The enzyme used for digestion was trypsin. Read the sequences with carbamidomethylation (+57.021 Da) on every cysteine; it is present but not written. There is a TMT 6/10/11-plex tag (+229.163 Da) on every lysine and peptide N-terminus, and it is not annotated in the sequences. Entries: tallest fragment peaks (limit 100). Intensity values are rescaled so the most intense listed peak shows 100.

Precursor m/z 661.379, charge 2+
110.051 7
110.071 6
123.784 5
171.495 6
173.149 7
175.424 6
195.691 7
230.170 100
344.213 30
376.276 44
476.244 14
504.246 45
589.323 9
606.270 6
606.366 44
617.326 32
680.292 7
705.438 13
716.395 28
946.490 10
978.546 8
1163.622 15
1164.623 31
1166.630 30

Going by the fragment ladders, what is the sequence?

Precursor m/z = 661.379, charge = 2+, neutral mass = 1320.743 Da.

y ladder, read from the C-terminal end, beginning with water plus a proton (19.018):
y1 376.276: +357.258 = K(+229.16)
y3 606.366: +230.090 = possibly E + T, or M + V
y4 705.438: +99.072 = V
y6 978.546: +273.108 = possibly C(+57.02) + L/I, or S + W
From the last y ion up to MH+: 343.20 = N with the terminal +229.16

b ladder, starting at 1.007 for a proton, read from the N-terminus:
b1 344.213: +343.206 = N with the terminal +229.16
b2 504.246: +160.033 = C(+57.02)
b3 617.326: +113.080 = L/I
b4 716.395: +99.069 = V
b6 946.490: +230.095 = possibly E + T, or M + V
From the last b ion to the whole peptide (MH+ - H2O): 357.25 = K(+229.16)

Sequence with mass gaps: NCLV[230.095 Da]K. Leu and Ile weigh the same, so both are written L.

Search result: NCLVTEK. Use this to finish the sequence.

TE weighs 230.090, for the gap of 230.095.
The peptide's calculated mass is 1320.748 Da.

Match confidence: firm
Fragment ions: 230.170 intact tag | 344.213 b1+ | 376.276 y1+ | 476.244 a2+ | 504.246 b2+ | 589.323 a3+ | 606.366 y3+ | 617.326 b3+ | 705.438 y4+ | 716.395 b4+ | 946.490 b6+ | 978.546 y6+